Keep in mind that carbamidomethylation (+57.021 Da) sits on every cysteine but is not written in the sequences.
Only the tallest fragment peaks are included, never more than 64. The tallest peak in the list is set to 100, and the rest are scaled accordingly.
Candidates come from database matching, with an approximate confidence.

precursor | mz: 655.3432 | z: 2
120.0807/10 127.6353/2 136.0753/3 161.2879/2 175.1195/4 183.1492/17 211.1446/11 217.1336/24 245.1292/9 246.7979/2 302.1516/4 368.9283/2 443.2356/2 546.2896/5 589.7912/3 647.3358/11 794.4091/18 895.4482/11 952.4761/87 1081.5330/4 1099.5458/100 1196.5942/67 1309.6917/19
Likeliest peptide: LPFGTFTEIER, very high, 99%
Modifications: none | Elemental formula: C61H92N14O18 | Error: +0.3 ppm | Matched intensity: 92% | Bonds covered: 8 of 10 | Measured neutral mass: 1308.672 Da | Residues whose order the peaks leave open: E8-E10
Explained peaks:
1099.5458,y9
952.4761,y8
1196.5942,y10
217.1336,PF-CO internal
794.4091,y6
183.1492,a2
895.4482,y7
647.3358,y5
211.1446,b2
120.0807,immonium F
245.1292,PF internal
546.2896,y4
175.1195,y1
302.1516,PFG internal
1081.5330,y9-H2O
589.7912,y10-H2O++

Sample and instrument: Species listed for the study: Spodoptera frugiperda and Trichoplusia ni. Sample conditions: strain: High Five; material: cells; extract: tryptic peptides, high pH reversed-phase prefractionated; method: MaxQuant Andromeda peak list, HCD FTMS. The digesting enzyme was trypsin. The software merged each recognised isotope cluster into one peak at charge 1.